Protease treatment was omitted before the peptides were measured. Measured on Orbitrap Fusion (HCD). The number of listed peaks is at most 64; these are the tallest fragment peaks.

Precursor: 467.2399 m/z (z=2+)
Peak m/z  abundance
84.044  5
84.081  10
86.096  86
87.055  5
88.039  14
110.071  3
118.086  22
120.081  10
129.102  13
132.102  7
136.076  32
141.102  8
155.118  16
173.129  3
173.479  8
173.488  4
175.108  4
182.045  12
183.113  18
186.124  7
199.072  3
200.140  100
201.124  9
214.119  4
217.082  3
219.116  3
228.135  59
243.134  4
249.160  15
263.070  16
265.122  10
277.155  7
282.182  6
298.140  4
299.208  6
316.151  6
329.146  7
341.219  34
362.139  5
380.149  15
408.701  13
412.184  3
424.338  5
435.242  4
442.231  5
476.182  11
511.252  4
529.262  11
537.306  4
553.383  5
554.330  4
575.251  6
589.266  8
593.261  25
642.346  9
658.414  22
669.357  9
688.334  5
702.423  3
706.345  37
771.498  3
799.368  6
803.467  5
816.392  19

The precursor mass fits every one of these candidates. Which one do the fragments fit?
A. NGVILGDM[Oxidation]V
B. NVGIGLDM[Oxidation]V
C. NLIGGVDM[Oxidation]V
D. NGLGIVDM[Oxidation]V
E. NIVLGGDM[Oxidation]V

Result: C, NLIGGVDM[Oxidation]V. How many b and y ions match? 6 for A, 7 for B, 10 for C, 6 for D and 8 for E.

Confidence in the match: 99%
Peak identities:
86.096,immonium L/I
87.055,a1
88.039,immonium D
118.086,y1
200.140,a2
201.124,y2-CH4SO
214.119,int(GGV)
228.135,b2
263.070,int(DM[Oxidation])
265.122,y2
316.151,y3-CH4SO
329.146,int(GGVD)
341.219,b3
362.139,y3-H2O
380.149,y3
435.242,precursor-CH4SO 2+
529.262,y6-CH4SO
537.306,b6-NH3
554.330,b6
575.251,y6-H2O
593.261,y6
642.346,y7-CH4SO
669.357,b7
688.334,y7-H2O
706.345,y7
799.368,b8-NH3
816.392,b8